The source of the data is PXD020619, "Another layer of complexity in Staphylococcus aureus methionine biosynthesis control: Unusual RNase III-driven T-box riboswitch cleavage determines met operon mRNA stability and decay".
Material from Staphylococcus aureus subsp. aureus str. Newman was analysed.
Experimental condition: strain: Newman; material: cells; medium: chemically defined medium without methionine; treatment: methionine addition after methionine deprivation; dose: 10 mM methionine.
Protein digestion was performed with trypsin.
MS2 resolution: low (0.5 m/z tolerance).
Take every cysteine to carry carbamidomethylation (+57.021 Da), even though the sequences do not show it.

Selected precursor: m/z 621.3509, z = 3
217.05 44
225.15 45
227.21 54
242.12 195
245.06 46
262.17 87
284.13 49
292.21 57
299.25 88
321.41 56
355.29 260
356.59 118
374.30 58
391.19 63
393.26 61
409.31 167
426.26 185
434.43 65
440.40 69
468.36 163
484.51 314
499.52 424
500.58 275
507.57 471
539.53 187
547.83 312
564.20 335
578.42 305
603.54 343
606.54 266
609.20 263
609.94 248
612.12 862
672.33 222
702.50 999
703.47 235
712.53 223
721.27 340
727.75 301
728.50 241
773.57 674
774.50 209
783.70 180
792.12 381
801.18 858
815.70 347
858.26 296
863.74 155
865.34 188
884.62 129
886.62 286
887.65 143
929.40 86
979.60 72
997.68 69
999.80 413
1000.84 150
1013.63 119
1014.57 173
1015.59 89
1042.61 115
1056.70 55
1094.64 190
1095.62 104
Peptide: FNEQLK[+8.0142]PLTADYLK[+8.0142]R[+10.0083]
Estimated confidence: 99%
Modifications: a heavy SILAC label on K6, a heavy SILAC label on K14 and a heavy SILAC label on R15; Molecular formula: C66[13C]18H134N14[15N]8O24; Matched intensity: 24%; Cleavages seen: 10 of 14; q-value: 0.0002; From protein: Uncharacterized protein (NWMN_2045, A0A0H3K9S4); Position in protein: 88-102; Observed mass: 1861.031 Da; Order taken from the database: L5-K6, T9-A10, Y12-L13, K14-R15
Ion assignments: 801.18 is y13(2+), 499.52 is y8(2+), 547.83 is y9(2+), 858.26 is y14(2+), 712.53 is y5, 672.33 is y11(2+), 1094.64 is y9, 865.34 is b7, 884.62 is y7, 1095.62 is y9+i, 299.25 is y4(2+), 262.17 is b2, 979.60 is y8-H2O, 997.68 is y8, 391.19 is b3, 321.41 is y2, 245.06 is b2-NH3